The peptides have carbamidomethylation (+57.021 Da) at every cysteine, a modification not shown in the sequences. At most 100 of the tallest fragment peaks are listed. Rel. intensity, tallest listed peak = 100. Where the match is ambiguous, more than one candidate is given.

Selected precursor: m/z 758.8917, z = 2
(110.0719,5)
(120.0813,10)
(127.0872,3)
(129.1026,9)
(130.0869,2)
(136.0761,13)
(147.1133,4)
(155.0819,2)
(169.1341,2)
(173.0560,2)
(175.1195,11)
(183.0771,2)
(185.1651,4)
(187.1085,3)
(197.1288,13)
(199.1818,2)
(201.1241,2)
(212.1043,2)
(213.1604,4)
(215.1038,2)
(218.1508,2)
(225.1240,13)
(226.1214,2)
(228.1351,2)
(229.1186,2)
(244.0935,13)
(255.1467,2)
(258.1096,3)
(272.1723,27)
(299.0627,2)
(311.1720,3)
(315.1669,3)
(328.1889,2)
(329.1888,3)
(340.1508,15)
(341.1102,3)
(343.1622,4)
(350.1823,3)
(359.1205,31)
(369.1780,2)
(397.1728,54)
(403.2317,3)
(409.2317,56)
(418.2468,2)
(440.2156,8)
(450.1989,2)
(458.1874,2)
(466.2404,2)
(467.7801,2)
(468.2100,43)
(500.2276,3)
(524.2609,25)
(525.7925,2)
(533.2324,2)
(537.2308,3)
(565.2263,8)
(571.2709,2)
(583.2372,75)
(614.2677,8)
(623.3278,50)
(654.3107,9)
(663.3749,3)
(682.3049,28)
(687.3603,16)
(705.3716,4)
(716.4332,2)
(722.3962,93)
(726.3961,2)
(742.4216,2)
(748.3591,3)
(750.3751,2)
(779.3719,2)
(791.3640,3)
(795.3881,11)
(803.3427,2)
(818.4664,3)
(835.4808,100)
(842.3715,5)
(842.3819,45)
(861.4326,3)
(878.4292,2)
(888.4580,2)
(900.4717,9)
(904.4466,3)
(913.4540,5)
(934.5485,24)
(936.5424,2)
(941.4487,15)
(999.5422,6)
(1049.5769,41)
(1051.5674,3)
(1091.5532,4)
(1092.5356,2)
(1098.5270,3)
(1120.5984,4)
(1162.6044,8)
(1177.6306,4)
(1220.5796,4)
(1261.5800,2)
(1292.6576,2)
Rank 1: (pyro)-QIDGADVIVVDHPR
Conf.: near certain
Modified residues: cyclisation to pyroglutamate on the N-terminus; Molecular formula: C66H105N19O22; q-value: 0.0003; Residues the ladder does not order: Q1-I2
Explained peaks: {"175.1195": "y1", "272.1723": "y2", "409.2317": "y3", "524.2609": "y4", "623.3278": "y5", "722.3962": "y6", "835.4808": "y7", "418.2468": "y7++", "934.5485": "y8", "467.7801": "y8++", "1049.5769": "y9", "1177.6306": "y11", "1292.6576": "y12", "225.1240": "b2", "340.1508": "b3", "397.1728": "b4", "468.2100": "b5", "583.2372": "b6", "682.3049": "b7", "795.3881": "b8", "255.1467": "y2-NH3", "705.3716": "y6-NH3", "450.1989": "b5-H2O", "565.2263": "b6-H2O", "197.1288": "a2", "369.1780": "a4", "440.2156": "a5", "654.3107": "a7", "750.3751": "p-NH3++", "173.0560": "int(DG)", "185.1651": "int(VI-CO)", "187.1085": "int(DV-CO)", "201.1241": "int(ID-CO)", "213.1604": "int(VI)", "215.1038": "int(DV)", "229.1186": "int(ID)", "244.0935": "int(DGA)", "328.1889": "int(DVI)", "343.1622": "int(GADV)", "359.1205": "int(DGAD)", "110.0719": "H immonium"}

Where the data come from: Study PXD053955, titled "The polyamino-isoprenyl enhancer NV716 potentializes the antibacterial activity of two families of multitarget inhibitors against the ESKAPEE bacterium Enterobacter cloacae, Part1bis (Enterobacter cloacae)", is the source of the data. Species: Enterobacter cloacae. Sample details: strain: ATCC 23355; material: cell lysate; extract: streptavidin enrichment of click-labelled proteins. Peptides were generated by digestion with trypsin. Measured on Q Exactive Plus. Where isotope peaks gave a fragment's charge, it was converted to its singly charged m/z.